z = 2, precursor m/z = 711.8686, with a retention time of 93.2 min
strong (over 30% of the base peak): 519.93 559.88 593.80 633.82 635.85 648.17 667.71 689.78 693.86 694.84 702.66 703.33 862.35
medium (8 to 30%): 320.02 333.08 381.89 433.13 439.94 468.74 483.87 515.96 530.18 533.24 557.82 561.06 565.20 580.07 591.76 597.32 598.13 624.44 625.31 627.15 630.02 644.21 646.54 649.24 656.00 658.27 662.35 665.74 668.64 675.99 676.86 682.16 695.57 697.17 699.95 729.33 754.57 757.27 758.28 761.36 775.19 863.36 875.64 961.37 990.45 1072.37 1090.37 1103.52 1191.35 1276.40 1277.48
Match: GVM(diox)LQTLDSLWK
ID confidence: 90%
Other possibilities: none found
Modified residues: dioxidation on M3
Molecular formula: C63H103N15O20S
Monoisotopic mass: 1421.7225 Da
Mass error: +0.1 ppm
Matched intensity: 33%
Bond coverage: 9 of 11
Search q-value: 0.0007
Stretches of unproven order: G1-V2, S9-L10
Fragment matches: 333.08: y2 +WK; 533.24: y4 +SL; 648.17: y5 +D; 761.36: y6 +L; 862.35: y7 +T; 990.45: y8 +Q; 1103.52: y9 +L; 633.82: y10++ +M(diox); 320.02: b3 +GVM(diox); 433.13: b4 +L; 662.35: b6 +QT; 775.19: b7 +L; 1090.37: b10 +DSL; 1276.40: b11 +W; 644.21: b6-H2O; 757.27: b7-H2O; 758.28: b7-NH3; 1072.37: b10-H2O; 702.66: p-H2O++; 649.24: y5 isotope; 863.36: y7 isotope

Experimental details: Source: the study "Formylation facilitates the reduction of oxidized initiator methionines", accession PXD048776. The sample was sourced from Escherichia coli. Sample details: method: C18 nanoLC, Orbitrap Fusion Lumos, positive mode, DDA CID. The peptides result from digestion with trypsin. Fragmentation by CID. The fragment scans are low resolution (about ±0.5 m/z).